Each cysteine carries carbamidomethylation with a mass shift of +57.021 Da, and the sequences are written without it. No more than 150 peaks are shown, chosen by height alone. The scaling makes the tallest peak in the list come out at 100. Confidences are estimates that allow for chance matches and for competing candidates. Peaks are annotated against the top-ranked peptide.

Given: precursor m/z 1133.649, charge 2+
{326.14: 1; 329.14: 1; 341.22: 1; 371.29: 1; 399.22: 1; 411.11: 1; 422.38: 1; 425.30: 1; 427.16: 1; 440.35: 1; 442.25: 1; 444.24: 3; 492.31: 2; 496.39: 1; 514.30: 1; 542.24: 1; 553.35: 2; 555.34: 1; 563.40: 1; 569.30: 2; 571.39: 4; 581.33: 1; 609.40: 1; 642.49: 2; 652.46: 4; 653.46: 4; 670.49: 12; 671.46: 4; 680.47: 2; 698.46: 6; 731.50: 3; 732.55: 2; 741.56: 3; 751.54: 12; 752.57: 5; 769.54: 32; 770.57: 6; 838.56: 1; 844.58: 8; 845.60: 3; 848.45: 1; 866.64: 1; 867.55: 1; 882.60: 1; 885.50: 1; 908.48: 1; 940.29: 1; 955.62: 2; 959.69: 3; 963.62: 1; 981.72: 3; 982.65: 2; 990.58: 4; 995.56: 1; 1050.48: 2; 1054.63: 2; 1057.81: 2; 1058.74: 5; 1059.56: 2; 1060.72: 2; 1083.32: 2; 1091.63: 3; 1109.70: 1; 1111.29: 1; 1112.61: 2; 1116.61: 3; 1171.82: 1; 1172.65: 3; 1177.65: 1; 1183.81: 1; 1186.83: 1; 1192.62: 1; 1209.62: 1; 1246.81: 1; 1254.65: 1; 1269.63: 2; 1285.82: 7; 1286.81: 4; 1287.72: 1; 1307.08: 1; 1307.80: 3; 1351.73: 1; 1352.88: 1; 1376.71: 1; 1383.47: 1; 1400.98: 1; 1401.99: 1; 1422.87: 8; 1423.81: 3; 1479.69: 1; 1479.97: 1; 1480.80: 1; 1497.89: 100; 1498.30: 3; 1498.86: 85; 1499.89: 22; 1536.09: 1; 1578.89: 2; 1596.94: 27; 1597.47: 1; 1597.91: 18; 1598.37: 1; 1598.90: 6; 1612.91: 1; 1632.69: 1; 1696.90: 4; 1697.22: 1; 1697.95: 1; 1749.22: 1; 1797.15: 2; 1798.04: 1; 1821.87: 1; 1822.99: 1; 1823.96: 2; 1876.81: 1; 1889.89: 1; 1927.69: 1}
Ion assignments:
y4	444.24
y7	731.50
y8	844.58
y9	959.69
y10	1058.74
y12	1285.82
y14	1497.89
y15	1596.94
b5	571.39
b6	670.49
b7	769.54
b9	981.72
b12	1307.80
b13	1422.87
b6-18	652.46
b6-17	653.46
b7-18	751.54
a7	741.56
b6+i	671.46
b7+i	770.57
y8+i	845.60
b9+i	982.65
y10+i	1059.56
y12+i	1286.81
b13+i	1423.81
Match: VKIETVVPDNLVDIATDALIK (secure)
Mods: none
Formula: C102H176N24O33
Monoisotopic mass: 2265.2832 Da
Share of listed intensity explained: 51%
Backbone bonds with an ion: 9 of 20
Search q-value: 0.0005
Protein match: Transcriptional regulator (BAE27_08970, A0A1E7YMD5)
Precursor neutral mass: 2265.283 Da
Order not fixed by the main ion series: V1-T5, P8-D9, N10-L11, A15-D17, A18-K21

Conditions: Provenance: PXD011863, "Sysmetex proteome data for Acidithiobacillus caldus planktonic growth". Organism of origin: Acidithiobacillus caldus. Sample conditions: material: planktonic cells. Proteolytic enzyme: trypsin. The mass spectrometer used for acquisition was LTQ Orbitrap Elite. Expect fragment mass errors of up to 0.5 m/z.